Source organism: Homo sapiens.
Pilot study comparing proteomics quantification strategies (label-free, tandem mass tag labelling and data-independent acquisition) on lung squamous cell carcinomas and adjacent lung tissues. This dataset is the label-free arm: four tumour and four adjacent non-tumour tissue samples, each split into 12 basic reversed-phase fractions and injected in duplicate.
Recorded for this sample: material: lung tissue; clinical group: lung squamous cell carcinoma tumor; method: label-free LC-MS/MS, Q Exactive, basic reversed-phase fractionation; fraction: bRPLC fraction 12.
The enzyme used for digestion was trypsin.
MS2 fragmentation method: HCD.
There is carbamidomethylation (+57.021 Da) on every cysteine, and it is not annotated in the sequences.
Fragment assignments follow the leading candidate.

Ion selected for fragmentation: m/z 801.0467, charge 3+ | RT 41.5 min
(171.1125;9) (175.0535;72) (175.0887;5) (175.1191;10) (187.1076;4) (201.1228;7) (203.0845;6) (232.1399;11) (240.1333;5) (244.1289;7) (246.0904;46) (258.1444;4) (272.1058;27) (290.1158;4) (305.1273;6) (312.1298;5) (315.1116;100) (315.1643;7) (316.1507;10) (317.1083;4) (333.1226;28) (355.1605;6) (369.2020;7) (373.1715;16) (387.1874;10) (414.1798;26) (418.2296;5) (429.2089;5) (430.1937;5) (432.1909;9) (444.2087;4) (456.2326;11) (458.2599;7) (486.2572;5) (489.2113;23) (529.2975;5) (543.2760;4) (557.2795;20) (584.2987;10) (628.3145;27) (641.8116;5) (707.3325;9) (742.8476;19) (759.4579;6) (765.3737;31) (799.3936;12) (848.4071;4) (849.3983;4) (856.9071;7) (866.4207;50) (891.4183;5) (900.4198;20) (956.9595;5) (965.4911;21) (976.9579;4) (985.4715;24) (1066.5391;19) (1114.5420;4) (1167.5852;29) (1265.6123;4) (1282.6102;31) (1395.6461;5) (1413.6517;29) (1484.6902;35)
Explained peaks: 315.1116 -> b3-H2O | 175.0535 -> b1 | 866.4207 -> y8 | 246.0904 -> b2 | 1484.6902 -> y14 | 1282.6102 -> y12 | 765.3737 -> y7 | 1413.6517 -> y13 | 1167.5852 -> y11 | 333.1226 -> b3 | 628.3145 -> y6 | 414.1798 -> b4-H2O | 985.4715 -> y19 2+ | 489.2113 -> b5 | 965.4911 -> y9 | 900.4198 -> y17 2+ | 557.2795 -> y5 | 1066.5391 -> y10 | 742.8476 -> y14 2+ | 373.1715 -> internal-GLSD | 799.3936 -> y15 2+ | 232.1399 -> y2 | 456.2326 -> y4 | 387.1874 -> internal-SDIA | 584.2987 -> y11 2+ | 316.1507 -> internal-LSD | 175.1191 -> y1 | 171.1125 -> internal-GL | 707.3325 -> y13 2+ | 432.1909 -> b4 | 369.2020 -> y3 | 856.9071 -> y16 2+ | 315.1643 -> internal-ASVG | 201.1228 -> internal-LS | 244.1289 -> internal-SVG | 305.1273 -> a3 | 203.0845 -> internal-AM | 1395.6461 -> y13-H2O | 240.1333 -> internal-ASV-H2O | 956.9595 -> y18 2+ | 641.8116 -> y12 2+ | 891.4183 -> y17-H2O 2+ | 175.0887 -> internal-AM-CO | 258.1444 -> internal-ASV | 976.9579 -> y19-NH3 2+ | 849.3983 -> y8-NH3 | 187.1076 -> internal-SV | 848.4071 -> y8-H2O
Best candidate: (carb)-MASVGLSDIAMDTTVTHATSHGR, probability 99%
Formula: C97H161N31O36S2 | Monoisotopic mass: 2400.1162 Da | Precursor error: +0.9 ppm | Matched intensity: 90% | Cleavages seen: 22 of 22 | Protein's organism: Homo sapiens